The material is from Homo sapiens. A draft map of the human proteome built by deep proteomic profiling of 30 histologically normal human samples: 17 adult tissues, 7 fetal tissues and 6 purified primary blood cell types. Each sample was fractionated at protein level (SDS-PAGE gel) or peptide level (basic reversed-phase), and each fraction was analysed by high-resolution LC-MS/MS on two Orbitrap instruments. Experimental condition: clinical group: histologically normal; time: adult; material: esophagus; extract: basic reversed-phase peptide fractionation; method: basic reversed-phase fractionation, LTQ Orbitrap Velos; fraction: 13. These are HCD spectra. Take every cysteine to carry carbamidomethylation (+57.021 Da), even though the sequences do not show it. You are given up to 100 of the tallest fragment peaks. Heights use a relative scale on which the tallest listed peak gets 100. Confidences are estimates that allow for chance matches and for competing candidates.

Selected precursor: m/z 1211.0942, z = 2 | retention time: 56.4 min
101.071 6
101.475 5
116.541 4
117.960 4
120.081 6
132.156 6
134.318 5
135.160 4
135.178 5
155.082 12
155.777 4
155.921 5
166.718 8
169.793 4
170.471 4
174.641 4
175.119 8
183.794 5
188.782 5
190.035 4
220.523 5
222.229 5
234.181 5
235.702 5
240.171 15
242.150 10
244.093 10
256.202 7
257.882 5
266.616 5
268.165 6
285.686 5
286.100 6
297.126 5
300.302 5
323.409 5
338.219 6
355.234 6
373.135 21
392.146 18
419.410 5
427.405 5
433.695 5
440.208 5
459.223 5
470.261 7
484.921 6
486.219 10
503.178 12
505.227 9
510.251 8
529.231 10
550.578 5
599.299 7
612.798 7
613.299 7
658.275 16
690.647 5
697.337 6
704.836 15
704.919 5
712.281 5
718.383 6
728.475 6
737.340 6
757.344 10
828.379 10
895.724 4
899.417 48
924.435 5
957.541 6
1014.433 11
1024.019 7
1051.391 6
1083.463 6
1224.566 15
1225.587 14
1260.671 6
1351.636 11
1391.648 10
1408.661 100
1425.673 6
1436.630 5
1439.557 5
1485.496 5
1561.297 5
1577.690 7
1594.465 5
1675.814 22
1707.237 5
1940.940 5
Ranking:
1. LLQDEFPGIPSPLDAAVECHRG (confidence 0.90)
Monoisotopic mass: 2420.1794 Da | Error: -2.3 ppm | From protein: Hemopexin (HPX, P02790) | Observed mass: 2420.174 Da | Order taken from the database: L1-Q3, P7-I9, P10-S11, P12-L13, C19-G22
Fragment matches:
- 101.071: imm Q
- 120.081: imm F
- 242.150: int AAV
- 268.165: int PGI
- 355.234: b3+
- 373.135: int QDE
- 392.146: int DEF
- 470.261: b4+
- 486.219: int LQDE
- 529.231: y4+
- 599.299: b5+
- 612.798: y11++
- 613.299: y11++ 13C
- 658.275: y5+
- 704.836: y13++
- 757.344: y6+
- 828.379: y7+
- 899.417: y8+
- 1014.433: y9+
- 1224.566: y11+
- 1391.648: y13-NH3+
- 1408.661: y13+
- 1675.814: y16+